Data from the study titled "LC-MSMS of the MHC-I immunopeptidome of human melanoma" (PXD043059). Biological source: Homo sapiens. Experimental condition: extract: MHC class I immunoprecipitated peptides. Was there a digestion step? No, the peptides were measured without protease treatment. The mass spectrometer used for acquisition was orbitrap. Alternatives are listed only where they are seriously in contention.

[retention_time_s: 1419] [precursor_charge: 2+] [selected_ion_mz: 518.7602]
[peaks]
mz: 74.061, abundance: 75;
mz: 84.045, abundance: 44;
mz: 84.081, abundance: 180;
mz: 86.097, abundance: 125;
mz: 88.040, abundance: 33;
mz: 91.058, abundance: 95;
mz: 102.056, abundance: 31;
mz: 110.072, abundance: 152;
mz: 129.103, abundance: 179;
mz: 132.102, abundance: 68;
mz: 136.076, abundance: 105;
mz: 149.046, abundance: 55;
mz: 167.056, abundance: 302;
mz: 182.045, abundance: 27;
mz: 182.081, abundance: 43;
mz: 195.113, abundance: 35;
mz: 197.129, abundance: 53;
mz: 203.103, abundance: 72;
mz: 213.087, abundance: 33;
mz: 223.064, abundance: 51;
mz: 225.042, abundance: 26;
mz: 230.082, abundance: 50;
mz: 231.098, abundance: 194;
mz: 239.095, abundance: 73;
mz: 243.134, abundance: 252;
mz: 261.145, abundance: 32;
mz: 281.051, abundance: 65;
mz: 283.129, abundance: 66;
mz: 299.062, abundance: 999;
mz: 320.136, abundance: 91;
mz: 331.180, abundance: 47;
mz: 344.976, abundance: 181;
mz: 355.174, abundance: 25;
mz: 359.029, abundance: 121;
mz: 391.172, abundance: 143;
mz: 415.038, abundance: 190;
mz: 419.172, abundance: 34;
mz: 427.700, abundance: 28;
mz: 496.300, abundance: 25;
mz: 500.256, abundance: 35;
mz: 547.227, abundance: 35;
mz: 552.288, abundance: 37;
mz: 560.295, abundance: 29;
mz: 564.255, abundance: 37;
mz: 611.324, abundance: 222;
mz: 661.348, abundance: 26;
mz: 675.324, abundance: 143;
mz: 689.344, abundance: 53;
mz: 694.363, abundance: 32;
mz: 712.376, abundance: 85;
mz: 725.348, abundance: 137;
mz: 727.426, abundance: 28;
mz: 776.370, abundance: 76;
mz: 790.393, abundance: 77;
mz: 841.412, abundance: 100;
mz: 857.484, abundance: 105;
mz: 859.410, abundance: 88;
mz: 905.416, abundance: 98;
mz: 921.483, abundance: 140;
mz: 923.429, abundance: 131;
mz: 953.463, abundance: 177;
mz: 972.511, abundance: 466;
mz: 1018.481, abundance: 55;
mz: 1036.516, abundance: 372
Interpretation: DM[+15.9949]RQKTEL (0.99)
Mods: oxidation on M2 | Chemical formula: C41H73N13O16S | Calculated monoisotopic mass: 1035.5019 Da | Protein's organism: Homo sapiens
Identified fragments: 132.10 y1, 261.15 y2, 921.48 y7, 419.17 b3, 547.23 b4, 675.32 b5, 776.37 b6, 905.42 b7, 243.13 y2-H2O, 857.48 y7-CH4SO, 355.17 b3-CH4SO, 611.32 b5-CH4SO, 712.38 b6-CH4SO, 841.41 b7-CH4SO, 88.04 a1, 391.17 a3, 1036.52 prec, 74.06 immonium T, 84.05 immonium E-H2O, 84.08 immonium K-NH3, 86.10 immonium L/I, 102.06 immonium E